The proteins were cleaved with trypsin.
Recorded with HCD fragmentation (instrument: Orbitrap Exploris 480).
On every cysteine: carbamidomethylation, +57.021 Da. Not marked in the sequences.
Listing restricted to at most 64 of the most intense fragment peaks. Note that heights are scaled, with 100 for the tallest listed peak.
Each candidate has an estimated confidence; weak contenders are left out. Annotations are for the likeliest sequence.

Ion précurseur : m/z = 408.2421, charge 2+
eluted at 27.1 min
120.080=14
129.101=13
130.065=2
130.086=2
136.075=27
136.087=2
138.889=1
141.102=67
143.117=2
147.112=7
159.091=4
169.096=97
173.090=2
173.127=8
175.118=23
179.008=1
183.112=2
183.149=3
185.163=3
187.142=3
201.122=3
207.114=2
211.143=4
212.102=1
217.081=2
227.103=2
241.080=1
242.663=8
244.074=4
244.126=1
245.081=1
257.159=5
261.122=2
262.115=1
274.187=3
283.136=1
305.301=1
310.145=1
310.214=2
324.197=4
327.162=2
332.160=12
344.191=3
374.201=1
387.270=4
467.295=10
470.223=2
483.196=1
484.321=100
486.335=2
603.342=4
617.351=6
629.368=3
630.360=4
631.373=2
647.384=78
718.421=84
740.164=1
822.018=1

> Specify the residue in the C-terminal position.
Arginine, written R.

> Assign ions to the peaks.
175.12 y1
274.19 y2
387.27 y3
484.32 y4
242.66 y4++
647.38 y5
324.20 y5++
718.42 y6
169.10 b2
332.16 b3
257.16 y2-NH3
467.30 y4-NH3
630.36 y5-NH3
141.10 a2
183.15 PL-CO internal
211.14 PL internal
261.12 YP internal
136.08 imm. Y

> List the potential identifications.
1. PAYPLVR - 0.99